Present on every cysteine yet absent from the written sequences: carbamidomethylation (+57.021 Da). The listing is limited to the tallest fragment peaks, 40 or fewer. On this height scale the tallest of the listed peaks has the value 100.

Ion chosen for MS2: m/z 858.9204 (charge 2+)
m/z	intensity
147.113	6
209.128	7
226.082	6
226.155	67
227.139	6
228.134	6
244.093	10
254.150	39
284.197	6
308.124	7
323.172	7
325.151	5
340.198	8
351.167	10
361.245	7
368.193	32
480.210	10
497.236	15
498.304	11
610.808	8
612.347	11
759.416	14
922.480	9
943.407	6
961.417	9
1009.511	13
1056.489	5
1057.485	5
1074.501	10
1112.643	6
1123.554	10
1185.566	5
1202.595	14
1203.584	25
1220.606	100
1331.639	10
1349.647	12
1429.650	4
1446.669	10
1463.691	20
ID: [Delta:H(2)C(2)]-NLNEPNSYFNHTLK
Estimated probability: 70%
Peak annotations:
147.113,y(1) +K
361.245,y(3) +TL
498.304,y(4) +H
612.347,y(5) +N
759.416,y(6) +F
922.480,y(7) +Y
1009.511,y(8) +S
1123.554,y(9) +N
1220.606,y(10) +P
610.808,y(10)++
1349.647,y(11) +E
1463.691,y(12) +N
254.150,b(2) +[Delta:H(2)C(2)]-NL
368.193,b(3) +N
497.236,b(4) +E
1202.595,y(10)-H2O
1203.584,y(10)-NH3
1331.639,y(11)-H2O
1446.669,y(12)-NH3
351.167,b(3)-NH3
480.210,b(4)-NH3
226.155,a(2)
340.198,a(3)
226.082,int NE-H2O
228.134,int LN
244.093,int NE

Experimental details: The sample comes from Flavobacterium johnsoniae UW101. The sample: strain: UW101; extract: SDS-PAGE gel bands, trypsin digest. Peptides were generated by digestion with trypsin. The experiment used Orbitrap Fusion Lumos as its mass spectrometer.